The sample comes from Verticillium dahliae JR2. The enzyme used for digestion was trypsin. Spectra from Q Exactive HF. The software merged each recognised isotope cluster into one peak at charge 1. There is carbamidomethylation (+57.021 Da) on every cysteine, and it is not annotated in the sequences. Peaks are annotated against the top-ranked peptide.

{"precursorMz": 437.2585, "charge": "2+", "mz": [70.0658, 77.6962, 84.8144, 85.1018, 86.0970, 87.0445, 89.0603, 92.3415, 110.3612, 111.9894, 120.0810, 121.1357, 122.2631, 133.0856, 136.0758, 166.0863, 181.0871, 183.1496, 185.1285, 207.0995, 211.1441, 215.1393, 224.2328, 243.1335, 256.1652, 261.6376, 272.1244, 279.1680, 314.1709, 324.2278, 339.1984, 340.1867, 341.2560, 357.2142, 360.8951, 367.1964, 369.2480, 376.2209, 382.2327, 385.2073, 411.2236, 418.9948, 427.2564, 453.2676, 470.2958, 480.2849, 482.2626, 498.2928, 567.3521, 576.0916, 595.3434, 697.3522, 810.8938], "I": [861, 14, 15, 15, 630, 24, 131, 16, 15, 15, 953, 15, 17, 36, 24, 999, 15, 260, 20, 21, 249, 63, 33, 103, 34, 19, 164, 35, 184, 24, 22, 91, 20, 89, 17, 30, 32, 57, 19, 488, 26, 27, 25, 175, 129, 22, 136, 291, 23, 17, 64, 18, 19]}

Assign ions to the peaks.
* 166.0863 = y1
* 120.0810 = imm F
* 70.0658 = imm P
* 86.0970 = imm L/I
* 385.2073 = b4
* 498.2928 = b5
* 183.1496 = internal LP-CO
* 211.1441 = internal LP
* 314.1709 = b3
* 272.1244 = internal EAA
* 470.2958 = a5
* 243.1335 = b2
* 357.2142 = a4
* 595.3434 = b6
* 215.1393 = a2
* 376.2209 = y3
* 279.1680 = y2
* 256.1652 = internal AAL
* 367.1964 = b4-H2O
* 324.2278 = internal LPL
* 567.3521 = a6
* 480.2849 = b5-H2O
* 185.1285 = internal AL

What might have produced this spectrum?
IEAALPLF (99%)

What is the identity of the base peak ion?
Peak at m/z 166.0863, assigned y1: the last residue (F), charge 1+.

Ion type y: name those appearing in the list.
y1, y2 and y3.

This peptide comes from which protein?
Fumarylacetoacetase (BJF96_g5660, A0AA44WKB7), residues 425 to 432 (other genes whose proteins hold it: 1).